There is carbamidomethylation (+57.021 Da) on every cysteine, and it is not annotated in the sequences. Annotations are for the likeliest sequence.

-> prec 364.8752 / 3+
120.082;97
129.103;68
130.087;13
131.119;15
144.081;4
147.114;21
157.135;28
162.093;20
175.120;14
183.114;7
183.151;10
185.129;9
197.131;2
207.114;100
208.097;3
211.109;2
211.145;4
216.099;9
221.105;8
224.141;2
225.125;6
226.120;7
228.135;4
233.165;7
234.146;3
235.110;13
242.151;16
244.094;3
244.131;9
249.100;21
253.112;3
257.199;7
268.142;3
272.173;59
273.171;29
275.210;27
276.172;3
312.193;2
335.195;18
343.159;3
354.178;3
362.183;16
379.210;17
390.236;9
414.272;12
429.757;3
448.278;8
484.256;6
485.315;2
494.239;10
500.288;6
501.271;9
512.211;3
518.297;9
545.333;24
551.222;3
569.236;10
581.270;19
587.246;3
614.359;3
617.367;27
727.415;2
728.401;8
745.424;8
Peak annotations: Imm-F 120.082; y_1-H2O 129.103; y_1-NH3 130.087; y_1 147.114; a_2 207.114; b_2 235.110; y_2-H2O 257.199; y_2 275.210; y_3 390.236; y_7++ 429.757; y_4-H2O 500.288; y_4-NH3 501.271; y_4 518.297; y_5 617.367; y_6-H2O 727.415; y_6-NH3 728.401; y_6 745.424
Leading candidate: SFLQVQDKK [almost certain, 99%]
Modified residues: none
Theoretical neutral mass: 1091.5975 Da
Cleavages seen: 7 of 8
Observed mass: 1091.604 Da
Order not shown by the fragments: S1-F2

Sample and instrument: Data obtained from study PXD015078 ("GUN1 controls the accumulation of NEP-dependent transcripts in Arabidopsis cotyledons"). The specimen is from Arabidopsis thaliana. Sample details: strain: Col-0; genotype: wild type; material: seedlings (cotyledons); treatment: lincomycin; time: 6 days after sowing; extract: soluble protein fraction. The enzyme used for digestion was trypsin. The experiment used Q Exactive as its mass spectrometer.